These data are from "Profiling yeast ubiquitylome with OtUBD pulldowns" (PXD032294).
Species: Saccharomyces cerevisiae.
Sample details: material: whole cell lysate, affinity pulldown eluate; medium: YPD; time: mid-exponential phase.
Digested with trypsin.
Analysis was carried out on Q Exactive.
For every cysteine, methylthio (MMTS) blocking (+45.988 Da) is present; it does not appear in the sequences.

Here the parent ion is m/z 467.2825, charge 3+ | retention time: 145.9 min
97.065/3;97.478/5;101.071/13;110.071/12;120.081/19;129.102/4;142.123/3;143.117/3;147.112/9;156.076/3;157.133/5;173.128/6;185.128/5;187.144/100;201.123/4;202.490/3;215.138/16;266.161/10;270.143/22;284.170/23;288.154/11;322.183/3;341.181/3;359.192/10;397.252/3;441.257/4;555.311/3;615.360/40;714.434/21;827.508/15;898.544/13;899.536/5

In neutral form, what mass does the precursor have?
1398.826 Da, calculated as (m/z − 1.00728) × 3.

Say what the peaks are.
* 110.071 = Imm-H
* 120.081 = Imm-F
* 129.102 = y1-H2O+
* 147.112 = y1+
* 157.133 = internal LA-CO
* 173.128 = internal LS-CO
* 185.128 = internal LA
* 187.144 = a2+
* 201.123 = internal LS
* 215.138 = b2+
* 266.161 = y2-H2O+
* 270.143 = internal LSS-H2O
* 284.170 = y2+
* 288.154 = internal LSS
* 322.183 = internal ALH
* 359.192 = internal SSLA
* 397.252 = y3+
* 441.257 = y8-NH3++
* 555.311 = b6-H2O+
* 615.360 = y5+
* 714.434 = y6+
* 827.508 = y7+
* 898.544 = y8+

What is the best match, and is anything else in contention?
TLSSLALVFALHK
Est. probability: 99%
Competing matches: nothing close